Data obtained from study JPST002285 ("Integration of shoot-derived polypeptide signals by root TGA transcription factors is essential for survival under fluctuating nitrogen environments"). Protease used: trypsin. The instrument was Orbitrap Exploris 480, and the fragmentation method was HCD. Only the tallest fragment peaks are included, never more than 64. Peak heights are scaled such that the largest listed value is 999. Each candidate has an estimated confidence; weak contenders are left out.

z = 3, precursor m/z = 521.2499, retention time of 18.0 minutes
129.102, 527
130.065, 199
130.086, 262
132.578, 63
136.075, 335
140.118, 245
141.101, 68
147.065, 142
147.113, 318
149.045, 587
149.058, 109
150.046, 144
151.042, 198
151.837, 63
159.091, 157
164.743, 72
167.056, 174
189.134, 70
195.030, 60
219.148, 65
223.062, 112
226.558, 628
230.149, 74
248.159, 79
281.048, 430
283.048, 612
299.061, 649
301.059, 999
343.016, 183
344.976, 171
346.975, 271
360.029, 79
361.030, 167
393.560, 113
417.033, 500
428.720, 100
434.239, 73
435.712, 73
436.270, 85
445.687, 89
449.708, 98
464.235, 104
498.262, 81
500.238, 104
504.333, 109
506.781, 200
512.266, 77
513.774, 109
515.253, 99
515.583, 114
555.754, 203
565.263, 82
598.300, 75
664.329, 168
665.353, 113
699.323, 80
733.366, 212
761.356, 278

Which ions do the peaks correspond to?
y1-H2O (129.102); y1-NH3 (130.086); Imm-Y (136.075); y1 (147.113); Imm-W (159.091); y2-H2O (230.149); y2 (248.159); y3 (434.239); b8++ (449.708); b9++ (500.238); prec-H2O+++ (515.253); prec-NH3+++ (515.583); b10-H2O++ (555.754); b6 (598.300); y5 (664.329); b12-H2O++ (699.323); a7 (733.366); b7 (761.356)

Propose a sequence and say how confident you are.
- TDRPGAYHTEWTK, 99%

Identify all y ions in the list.
y1, y2, y3 and y5.

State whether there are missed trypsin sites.
None.